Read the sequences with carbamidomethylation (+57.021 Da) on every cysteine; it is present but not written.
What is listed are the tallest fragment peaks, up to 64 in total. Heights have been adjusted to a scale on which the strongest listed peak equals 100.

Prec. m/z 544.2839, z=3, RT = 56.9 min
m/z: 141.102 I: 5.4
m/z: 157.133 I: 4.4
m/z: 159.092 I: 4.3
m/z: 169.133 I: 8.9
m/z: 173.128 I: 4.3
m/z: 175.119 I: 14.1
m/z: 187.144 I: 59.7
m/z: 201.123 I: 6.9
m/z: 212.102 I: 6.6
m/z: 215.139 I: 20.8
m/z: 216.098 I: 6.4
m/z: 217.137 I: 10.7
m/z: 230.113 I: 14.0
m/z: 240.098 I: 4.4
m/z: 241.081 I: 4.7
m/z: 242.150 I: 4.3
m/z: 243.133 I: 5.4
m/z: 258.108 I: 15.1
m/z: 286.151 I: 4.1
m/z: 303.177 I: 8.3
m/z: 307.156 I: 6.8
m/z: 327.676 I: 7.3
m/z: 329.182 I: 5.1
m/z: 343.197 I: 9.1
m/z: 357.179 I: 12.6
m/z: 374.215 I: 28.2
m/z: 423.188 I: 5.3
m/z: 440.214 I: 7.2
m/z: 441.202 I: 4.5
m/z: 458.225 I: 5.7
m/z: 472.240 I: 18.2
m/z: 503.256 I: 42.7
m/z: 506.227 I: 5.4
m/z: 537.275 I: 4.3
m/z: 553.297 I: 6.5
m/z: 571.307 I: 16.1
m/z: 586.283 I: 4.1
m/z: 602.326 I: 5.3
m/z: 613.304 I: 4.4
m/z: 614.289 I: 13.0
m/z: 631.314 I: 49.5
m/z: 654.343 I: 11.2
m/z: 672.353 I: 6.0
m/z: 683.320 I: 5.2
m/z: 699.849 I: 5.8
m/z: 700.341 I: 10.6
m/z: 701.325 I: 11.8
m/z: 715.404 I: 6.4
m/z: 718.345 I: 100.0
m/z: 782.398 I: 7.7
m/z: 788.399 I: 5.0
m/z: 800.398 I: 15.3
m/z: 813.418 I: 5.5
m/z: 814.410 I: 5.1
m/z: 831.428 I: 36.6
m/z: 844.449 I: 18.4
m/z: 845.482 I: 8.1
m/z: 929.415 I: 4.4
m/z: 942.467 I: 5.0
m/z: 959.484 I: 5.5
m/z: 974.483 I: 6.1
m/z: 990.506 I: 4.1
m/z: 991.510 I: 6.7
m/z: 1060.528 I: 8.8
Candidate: TLQEVTQLSQEAQR, probability 0.99
Mods: none | Calculated mass: 1629.8322 Da | Cleavages seen: 12 of 13 | Source protein: Trifunctional enzyme subunit alpha, mitochondrial (HADHA, P40939) | Residues: 112-125 | Residues whose order the peaks leave open: T1-L2
Assignments: y1+ (175.12), y2+ (303.18), y3+ (374.22), y4+ (503.26), y5+ (631.31), y6+ (718.35), y7+ (831.43), y8+ (959.48), y9+ (1060.53), b2+ (215.14), b3+ (343.20), b4+ (472.24), b5+ (571.31), b6+ (672.35), y2-NH3+ (286.15), y5-H2O+ (613.30), y5-NH3+ (614.29), y5-H2O++ (307.16), y6-H2O+ (700.34), y6-NH3+ (701.33), y7-H2O+ (813.42), y7-NH3+ (814.41), y8-NH3+ (942.47), y12-H2O++ (699.85), b5-H2O+ (553.30), b6-H2O+ (654.34), b7-H2O+ (782.40), a2+ (187.14), VT-CO internal (173.13), VT internal (201.12), TQ-H2O internal (212.10), SQ internal (216.10), TQ internal (230.11), QE-H2O internal (240.10), LQ internal (242.15), QE internal (258.11), VTQ internal (329.18), QEV internal (357.18), QEVT internal (458.23)

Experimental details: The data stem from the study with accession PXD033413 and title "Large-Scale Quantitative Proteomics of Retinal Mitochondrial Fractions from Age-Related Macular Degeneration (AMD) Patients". Source organism: Homo sapiens. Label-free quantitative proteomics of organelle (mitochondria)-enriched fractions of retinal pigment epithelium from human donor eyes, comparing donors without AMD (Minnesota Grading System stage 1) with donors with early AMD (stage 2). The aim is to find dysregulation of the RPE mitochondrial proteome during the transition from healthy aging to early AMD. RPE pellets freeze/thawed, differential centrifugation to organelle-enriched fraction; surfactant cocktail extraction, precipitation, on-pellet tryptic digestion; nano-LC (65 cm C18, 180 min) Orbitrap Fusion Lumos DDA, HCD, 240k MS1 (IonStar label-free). Recorded for this sample: material: retinal pigment epithelium, organelle-enriched fraction; clinical group: early AMD (Minnesota Grading System stage 2). Digested with trypsin. Spectra were acquired on Orbitrap Fusion Lumos.